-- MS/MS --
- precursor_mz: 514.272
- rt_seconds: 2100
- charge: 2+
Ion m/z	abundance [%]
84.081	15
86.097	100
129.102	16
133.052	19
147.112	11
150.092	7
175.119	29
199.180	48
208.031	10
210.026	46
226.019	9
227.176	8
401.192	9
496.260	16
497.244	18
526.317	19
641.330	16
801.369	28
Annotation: [(175.119, "y1"), (526.317, "y4"), (641.330, "y5"), (801.369, "y6"), (401.192, "y6++"), (227.176, "b2"), (199.180, "a2"), (86.097, "imm. L/I")]
Peptide call: IIC[Carbamidomethyl]DTHLR, very strong
Modifications: carbamidomethylation on C3
Matched intensity: 60%
Bond coverage: 4 of 7
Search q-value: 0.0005
Protein match: Riboflavin biosynthesis protein RibD (ribD, A0A0H2UN84)
Residues: 217-224
Organism: Streptococcus pneumoniae

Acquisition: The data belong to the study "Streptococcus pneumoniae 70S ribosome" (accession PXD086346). The sample was taken from Streptococcus pneumoniae TIGR4. Recorded for this sample: strain: TIGR4; material: purified 70S ribosome; extract: in-gel trypsin digest, three gel slices. Digestion enzyme: trypsin. Which instrument? Q Exactive HF.